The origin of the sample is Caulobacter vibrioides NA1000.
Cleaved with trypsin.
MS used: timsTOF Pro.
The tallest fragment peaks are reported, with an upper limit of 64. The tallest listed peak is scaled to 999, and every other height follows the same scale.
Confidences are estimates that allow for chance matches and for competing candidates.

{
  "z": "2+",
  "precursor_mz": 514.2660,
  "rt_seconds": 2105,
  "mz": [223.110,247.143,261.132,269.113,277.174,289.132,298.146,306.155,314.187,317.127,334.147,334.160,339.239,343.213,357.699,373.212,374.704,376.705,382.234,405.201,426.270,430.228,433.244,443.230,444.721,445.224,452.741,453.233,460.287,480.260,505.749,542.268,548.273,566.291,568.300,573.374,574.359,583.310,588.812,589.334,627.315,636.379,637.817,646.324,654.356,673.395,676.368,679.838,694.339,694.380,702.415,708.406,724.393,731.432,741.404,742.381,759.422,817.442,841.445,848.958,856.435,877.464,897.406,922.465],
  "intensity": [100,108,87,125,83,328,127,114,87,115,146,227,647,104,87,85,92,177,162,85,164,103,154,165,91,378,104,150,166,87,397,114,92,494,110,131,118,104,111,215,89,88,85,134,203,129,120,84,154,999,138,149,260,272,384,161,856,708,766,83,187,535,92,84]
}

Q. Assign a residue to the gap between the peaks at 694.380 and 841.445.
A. The difference is 147.065, which corresponds to phenylalanine (F), residue mass 147.068.

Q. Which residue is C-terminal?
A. Serine (S).

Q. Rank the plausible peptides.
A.
* WFKPISYS	0.98

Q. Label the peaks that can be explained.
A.
y2	269.113
a2	306.155
b2	334.160
int. KPI	339.239
int. KPIS	426.270
b3-17	445.224
b7-18^2	452.741
b7-17^2	453.233
p-17^2	505.749
b4-17	542.268
y5-18	548.273
y5	566.291
y6-18	676.368
y6	694.380
b6-18	741.404
b6-17	742.381
b6	759.422
y7	841.445
b7	922.465

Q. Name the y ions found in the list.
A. y2, y5, y6 and y7.

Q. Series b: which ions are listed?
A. b2, b6 and b7.

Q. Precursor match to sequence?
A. The calculated m/z is 514.2660, so the error is 0.0 ppm.